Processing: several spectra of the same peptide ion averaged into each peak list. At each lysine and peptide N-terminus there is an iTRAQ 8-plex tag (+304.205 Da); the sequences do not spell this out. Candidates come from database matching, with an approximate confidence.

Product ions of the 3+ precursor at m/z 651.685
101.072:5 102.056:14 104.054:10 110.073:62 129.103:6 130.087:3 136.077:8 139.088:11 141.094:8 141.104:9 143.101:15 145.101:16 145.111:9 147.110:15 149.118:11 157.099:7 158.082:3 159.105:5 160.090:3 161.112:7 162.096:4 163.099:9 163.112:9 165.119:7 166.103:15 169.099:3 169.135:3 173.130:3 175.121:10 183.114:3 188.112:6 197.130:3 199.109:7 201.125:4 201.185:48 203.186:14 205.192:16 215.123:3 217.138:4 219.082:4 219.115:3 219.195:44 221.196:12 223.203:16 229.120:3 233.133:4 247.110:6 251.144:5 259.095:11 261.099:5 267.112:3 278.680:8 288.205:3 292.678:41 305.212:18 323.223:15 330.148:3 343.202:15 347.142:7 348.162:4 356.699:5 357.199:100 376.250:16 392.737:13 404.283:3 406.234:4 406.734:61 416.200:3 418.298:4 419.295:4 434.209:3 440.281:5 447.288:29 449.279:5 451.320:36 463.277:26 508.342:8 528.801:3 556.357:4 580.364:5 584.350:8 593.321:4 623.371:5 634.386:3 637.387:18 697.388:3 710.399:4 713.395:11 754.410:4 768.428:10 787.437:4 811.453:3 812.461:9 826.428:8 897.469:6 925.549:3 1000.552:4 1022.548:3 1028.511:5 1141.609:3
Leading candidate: AAHEVLMEMGEK (0.99)
Monoisotopic mass: 1952.0321 Da
Share of listed intensity explained: 47%
Backbone bonds with an ion: 11 of 11
From protein: Exopolyphosphatase (ppx, P0AFL6)
Residues: 222-233
Species: Escherichia coli
Order taken from the database: none
Marked peaks:
ion	m/z
immonium E	102.056
immonium M	104.054
immonium H	110.073
internal EV-CO	201.125
internal EV	229.120
internal HE	267.112
b3(2+)	292.678
cleaved tag	305.212
b4(2+)	357.199
b1	376.250
b5(2+)	406.734
a2	419.295
b2	447.288
y1	451.320
b6(2+)	463.277
b7(2+)	528.801
a3	556.357
y2	580.364
b3	584.350
b8(2+)	593.321
y3	637.387
b4	713.395
y4	768.428
b5	812.461
y5	897.469
b6	925.549
y6	1028.511

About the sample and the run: The sample was taken from Escherichia coli. Fragment ions were generated by HCD.